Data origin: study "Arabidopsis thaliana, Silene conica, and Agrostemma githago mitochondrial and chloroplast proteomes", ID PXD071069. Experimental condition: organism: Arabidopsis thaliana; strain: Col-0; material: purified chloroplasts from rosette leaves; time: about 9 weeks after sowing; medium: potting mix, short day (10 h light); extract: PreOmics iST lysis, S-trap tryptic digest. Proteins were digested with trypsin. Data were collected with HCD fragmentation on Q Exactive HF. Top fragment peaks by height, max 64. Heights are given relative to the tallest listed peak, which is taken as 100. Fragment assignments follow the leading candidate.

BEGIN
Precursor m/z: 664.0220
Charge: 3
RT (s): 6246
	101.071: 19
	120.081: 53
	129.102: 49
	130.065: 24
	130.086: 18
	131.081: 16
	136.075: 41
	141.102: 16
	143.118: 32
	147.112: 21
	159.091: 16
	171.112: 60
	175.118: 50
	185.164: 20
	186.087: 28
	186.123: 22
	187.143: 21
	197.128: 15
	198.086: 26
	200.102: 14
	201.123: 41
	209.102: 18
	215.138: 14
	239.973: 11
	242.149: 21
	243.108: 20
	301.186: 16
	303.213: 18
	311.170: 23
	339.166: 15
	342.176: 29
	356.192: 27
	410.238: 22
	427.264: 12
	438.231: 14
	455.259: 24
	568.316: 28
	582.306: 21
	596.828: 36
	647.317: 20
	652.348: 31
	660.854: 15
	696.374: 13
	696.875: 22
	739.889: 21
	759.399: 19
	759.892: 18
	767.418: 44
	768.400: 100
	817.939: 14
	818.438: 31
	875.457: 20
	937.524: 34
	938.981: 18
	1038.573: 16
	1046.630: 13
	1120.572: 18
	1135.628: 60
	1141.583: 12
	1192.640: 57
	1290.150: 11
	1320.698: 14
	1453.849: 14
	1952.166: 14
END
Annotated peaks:
imm(Q): 101.071
imm(Y): 136.075
a2: 143.118
b2: 171.112
y1: 175.118
int(AN): 186.087
int(GK): 186.123
int(AQ): 200.102
b3: 242.149
int(GAN): 243.108
b4-NH3: 339.166
int(GANV): 342.176
b4: 356.192
a5: 427.264
b5-NH3: 438.231
b5: 455.259
y10(2+): 568.316
y4: 582.306
y11(2+): 596.828
y12(2+): 660.854
y13(2+): 696.374
y13(2+) iso1: 696.875
y14(2+): 739.889
y15-H2O(2+): 759.399
y15-NH3(2+): 759.892
y6: 767.418
y15(2+): 768.400
y16(2+): 817.939
y8: 937.524
y19(2+): 938.981
y9: 1038.573
y10: 1135.628
y11: 1192.640
y12: 1320.698
Leading candidate: LGANVGSAQGPTGLGKYLMR - confident
Modified residues: none
Molecular formula: C86H144N26O26S
Theoretical neutral mass: 1989.0466 Da
Error: -1.2 ppm
Explained intensity: 60%
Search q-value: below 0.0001
Measured neutral mass: 1989.044 Da
Residues the ladder does not order: G13-L14, G15-K16, Y17-M19